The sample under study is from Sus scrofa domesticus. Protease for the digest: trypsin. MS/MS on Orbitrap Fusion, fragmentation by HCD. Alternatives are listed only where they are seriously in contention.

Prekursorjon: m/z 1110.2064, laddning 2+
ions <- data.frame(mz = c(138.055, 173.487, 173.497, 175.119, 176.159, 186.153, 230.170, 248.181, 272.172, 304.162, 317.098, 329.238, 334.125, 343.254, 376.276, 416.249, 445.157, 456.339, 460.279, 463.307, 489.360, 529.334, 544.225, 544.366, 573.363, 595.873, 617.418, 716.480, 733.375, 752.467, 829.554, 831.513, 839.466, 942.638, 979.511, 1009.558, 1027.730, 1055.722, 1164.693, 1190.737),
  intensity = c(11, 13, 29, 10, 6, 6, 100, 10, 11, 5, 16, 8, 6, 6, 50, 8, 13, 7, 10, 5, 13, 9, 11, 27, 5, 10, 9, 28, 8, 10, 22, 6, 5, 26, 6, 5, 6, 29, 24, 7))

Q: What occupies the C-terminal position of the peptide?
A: Lysine (K)

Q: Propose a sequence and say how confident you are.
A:
  [+229.1629]-EK[+229.1629]LILPHVDVQLK[+229.1629] | very high, 99%

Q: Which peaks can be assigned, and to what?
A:
cleaved tag: 230.17
y1: 376.28
y2: 489.36
y3: 617.42
b9(2+): 752.47
b3: 829.55
y5: 831.51
b4: 942.64
a5: 1027.73
b5: 1055.72
y8: 1164.69